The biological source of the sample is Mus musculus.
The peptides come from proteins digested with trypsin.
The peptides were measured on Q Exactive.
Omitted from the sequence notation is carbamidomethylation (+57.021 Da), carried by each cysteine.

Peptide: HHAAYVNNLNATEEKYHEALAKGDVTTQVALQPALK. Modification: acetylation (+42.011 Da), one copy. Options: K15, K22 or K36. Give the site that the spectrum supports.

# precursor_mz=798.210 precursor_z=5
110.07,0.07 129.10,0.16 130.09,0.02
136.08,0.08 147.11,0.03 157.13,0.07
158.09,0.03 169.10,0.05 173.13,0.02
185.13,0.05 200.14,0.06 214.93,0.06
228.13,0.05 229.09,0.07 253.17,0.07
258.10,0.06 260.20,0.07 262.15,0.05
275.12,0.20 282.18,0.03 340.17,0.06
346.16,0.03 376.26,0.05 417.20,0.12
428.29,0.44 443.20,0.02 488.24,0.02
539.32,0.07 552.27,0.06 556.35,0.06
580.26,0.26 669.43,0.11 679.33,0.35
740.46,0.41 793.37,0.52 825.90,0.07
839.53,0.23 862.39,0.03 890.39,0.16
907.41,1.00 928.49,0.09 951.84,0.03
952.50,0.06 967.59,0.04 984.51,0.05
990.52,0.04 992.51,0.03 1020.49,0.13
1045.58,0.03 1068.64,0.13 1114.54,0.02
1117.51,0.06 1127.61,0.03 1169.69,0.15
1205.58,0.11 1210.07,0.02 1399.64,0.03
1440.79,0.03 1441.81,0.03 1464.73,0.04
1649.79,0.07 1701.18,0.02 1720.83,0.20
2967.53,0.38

The site is K15, that is, HHAAYVNNLNATEEK[Acetyl]YHEALAKGDVTTQVALQPALK. A fit to y20^2 at 1045.58 and b21^2 at 1210.07 is obtained with K15 and not with K22. Placement on K15 fits y4 at 428.29, y7 at 740.46 and y8 at 839.53; placement on K36 does not.

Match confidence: very high
Peak labels:
  907.41 b8
  793.37 b7
  428.29 y4
  740.46 y7
  2967.53 y27
  679.33 b6
  580.26 b5
  839.53 y8
  275.12 b2
  890.39 b8-17
  129.10 y1-18
  1169.69 y11
  1020.49 b9
  1068.64 y10
  417.20 b4
  669.43 y6
  1205.58 b11
  136.08 immonium Y
  110.07 immonium H
  229.09 internal NN
  157.13 internal AL-28
  260.20 y2
  539.32 y5-17
  200.14 internal AK
  340.17 b6^2
  552.27 a5
  556.35 y5
  1117.51 b10-17
  228.13 internal NL
  185.13 internal AL
  169.10 internal PA
  967.59 y9
  951.84 y26^3
  1045.58 y20^2
  1440.79 y14
  282.18 internal PAL
  992.51 a9
  346.16 b3
  147.11 y1
  443.20 internal HAAY
  1210.07 b21^2
  130.09 y1-17